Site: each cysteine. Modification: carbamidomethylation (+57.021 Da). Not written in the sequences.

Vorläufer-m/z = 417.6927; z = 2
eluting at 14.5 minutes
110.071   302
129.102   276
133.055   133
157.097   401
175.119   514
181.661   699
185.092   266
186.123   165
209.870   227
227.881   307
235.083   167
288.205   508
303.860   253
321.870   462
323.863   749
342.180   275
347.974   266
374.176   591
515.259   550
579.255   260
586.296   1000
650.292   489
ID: SPAQM(+15.99)ER
How sure: high
Lower-ranked matches: none found
Modifications: oxidation on M5
Chemical formula: C32H55N11O13S
Error: +0.8 ppm
Intensity explained: 46%
Bond coverage: 4 of 6
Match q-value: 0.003
Protein's organism: Mycobacterium tuberculosis
Precursor neutral mass: 833.371 Da
Residues the ladder does not order: Q4-E6
Fragment assignments: y5-CH4SO (586.296) | y6^2 (374.176) | y4-CH4SO (515.259) | y1 (175.119) | y5 (650.292) | a2 (157.097) | b2 (185.092) | y4 (579.255)

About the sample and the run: The sample comes from Mycobacterium tuberculosis H37Rv. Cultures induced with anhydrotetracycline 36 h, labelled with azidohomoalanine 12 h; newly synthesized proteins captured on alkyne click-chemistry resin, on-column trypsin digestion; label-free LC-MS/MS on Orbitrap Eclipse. Peptides were produced with trypsin as the protease. Acquisition instrument: Orbitrap Eclipse.